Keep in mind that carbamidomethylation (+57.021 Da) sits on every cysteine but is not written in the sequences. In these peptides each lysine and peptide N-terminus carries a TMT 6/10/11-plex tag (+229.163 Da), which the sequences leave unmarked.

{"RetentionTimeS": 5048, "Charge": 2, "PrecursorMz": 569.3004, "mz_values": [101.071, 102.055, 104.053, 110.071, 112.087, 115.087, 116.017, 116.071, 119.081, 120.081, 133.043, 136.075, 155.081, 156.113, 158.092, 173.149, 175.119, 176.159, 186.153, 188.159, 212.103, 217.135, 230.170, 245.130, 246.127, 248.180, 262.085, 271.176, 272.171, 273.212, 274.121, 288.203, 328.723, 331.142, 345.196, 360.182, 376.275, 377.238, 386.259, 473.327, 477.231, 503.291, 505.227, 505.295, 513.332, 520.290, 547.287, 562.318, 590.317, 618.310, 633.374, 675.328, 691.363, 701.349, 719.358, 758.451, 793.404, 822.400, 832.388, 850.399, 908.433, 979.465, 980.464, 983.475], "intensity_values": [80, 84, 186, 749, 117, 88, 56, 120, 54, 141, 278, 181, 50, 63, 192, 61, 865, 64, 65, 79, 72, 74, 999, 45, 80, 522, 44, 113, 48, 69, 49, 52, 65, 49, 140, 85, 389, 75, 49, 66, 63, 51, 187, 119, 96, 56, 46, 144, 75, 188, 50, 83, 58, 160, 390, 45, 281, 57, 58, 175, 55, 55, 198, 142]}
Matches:
- DCLTMLR: 99%
Elemental formula: C44[13C]4H85N12[15N]O14S2; Error: -2.0 ppm; Explained intensity: 50%; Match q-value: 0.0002; Protein: Protein WWC2 (Wwc2, Q6NXJ0); Protein's organism: Mus musculus; Observed mass: 1136.586 Da; Residues whose order the peaks leave open: none
Marked peaks: 175.119 [y1+], 288.203 [y2+], 520.290 [y4+], 633.374 [y5+], 793.404 [y6+], 345.196 [b1+], 505.227 [b2+], 618.310 [b3+], 719.358 [b4+], 850.399 [b5+], 158.092 [y1-NH3+], 271.176 [y2-NH3+], 701.349 [b4-H2O+], 832.388 [b5-H2O+], 477.231 [a2+], 590.317 [a3+], 691.363 [a4+], 822.400 [a5+], 104.053 [imm M], 112.087 [imm R-NH3], 133.043 [imm C(cam)], 230.170 [tag ion]

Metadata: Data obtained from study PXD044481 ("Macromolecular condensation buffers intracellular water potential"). The biological material was derived from Mus musculus. Lysis in urea, Lys-C/trypsin digestion, TMT10plex labelling, pooled, basic pH reverse-phase fractionation into 18 fractions, nanoLC-MS/MS on Q Exactive Plus, data-dependent acquisition. The sample: material: primary lung fibroblasts; tmt channels: control, hypoosmotic, hyperosmotic, low temperature, high temperature (duplicates) mixed in one run. For digestion, trypsin was used. Fragmentation was carried out by HCD.